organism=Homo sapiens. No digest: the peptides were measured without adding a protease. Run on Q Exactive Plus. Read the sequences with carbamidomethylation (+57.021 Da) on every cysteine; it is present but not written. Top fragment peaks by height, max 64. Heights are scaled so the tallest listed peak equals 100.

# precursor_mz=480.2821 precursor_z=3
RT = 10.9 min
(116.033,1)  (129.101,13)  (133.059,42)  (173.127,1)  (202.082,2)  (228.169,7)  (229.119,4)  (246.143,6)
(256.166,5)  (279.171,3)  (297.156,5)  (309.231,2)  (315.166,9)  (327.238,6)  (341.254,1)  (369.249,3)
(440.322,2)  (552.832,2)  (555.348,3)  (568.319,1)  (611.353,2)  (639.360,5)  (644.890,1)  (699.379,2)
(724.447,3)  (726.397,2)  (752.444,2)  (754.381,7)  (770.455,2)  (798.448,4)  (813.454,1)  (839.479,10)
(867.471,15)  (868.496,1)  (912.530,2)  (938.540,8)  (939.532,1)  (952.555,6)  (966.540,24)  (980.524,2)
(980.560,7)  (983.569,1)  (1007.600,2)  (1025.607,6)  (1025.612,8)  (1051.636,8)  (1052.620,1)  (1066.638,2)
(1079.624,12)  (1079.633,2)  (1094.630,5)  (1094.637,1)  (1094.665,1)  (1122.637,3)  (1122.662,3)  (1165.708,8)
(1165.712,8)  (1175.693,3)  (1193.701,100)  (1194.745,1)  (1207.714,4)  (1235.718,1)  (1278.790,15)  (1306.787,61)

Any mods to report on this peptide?
Nope.

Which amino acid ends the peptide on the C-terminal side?
That is asparagine (N).

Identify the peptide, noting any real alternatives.
VKVLDAVRGSPAIN
ID confidence: 99%
Lower-ranked matches: none found

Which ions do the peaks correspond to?
y1 (133.059); y2 (246.143); y8 (813.454); b2 (228.169); b3 (327.238); b4 (440.322); b5 (555.348); b10 (1025.612); b11 (1122.662); b12 (1193.701); b13 (1306.787); y1-17 (116.033); y2-17 (229.119); y9-17 (867.471); b3-18 (309.231); b10-18 (1007.600); b11-18^2+ (552.832); b12-18 (1175.693); b13-18^2+ (644.890); a11 (1094.665); a12 (1165.708); a13 (1278.790); KVL internal (341.254)

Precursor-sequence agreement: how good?
The error is -4.1 ppm, given a calculated m/z of 480.2841.